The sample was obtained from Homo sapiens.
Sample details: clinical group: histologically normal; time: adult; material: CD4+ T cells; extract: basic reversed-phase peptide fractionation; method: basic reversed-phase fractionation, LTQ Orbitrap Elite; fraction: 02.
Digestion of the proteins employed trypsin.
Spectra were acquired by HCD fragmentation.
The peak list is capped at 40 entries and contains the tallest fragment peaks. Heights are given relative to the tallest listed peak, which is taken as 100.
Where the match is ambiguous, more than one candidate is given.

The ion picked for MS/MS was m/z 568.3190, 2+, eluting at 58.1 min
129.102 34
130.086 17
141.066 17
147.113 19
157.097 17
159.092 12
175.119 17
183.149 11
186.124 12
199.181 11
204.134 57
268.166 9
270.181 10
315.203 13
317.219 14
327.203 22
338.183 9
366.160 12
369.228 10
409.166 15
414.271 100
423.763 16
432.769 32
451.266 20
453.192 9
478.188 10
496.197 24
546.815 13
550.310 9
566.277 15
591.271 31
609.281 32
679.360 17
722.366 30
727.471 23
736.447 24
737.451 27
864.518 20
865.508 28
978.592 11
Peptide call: (+43.01)-PMHSLIPLGK [0.99]
Modifications: carbamylation on the N-terminus
Theoretical neutral mass: 1134.6220 Da
Share of listed intensity explained: 63%
Protein: Lipopolysaccharide-responsive and beige-like anchor protein (LRBA, P50851)
Position in protein: 1474-1483
Species: Homo sapiens
Measured neutral mass: 1134.623 Da
Order not fixed by the main ion series: none
Ion assignments:
- y1 +K, 147.113
- y2 +G, 204.134
- y3 +L, 317.219
- y4 +P, 414.271
- y7 +SLI, 727.471
- y8(2+) +H, 432.769
- b1 +(+43.01)-P, 141.066
- b3 +MH, 409.166
- b4 +S, 496.197
- b5 +L, 609.281
- b6 +I, 722.366
- y1-18, 129.102
- y1-17, 130.086
- y2-18, 186.124
- y8-18(2+), 423.763
- b4-18, 478.188
- b5-18, 591.271
- internal-PLG, 268.166
- internal-HSL, 338.183
- internal-HSLI, 451.266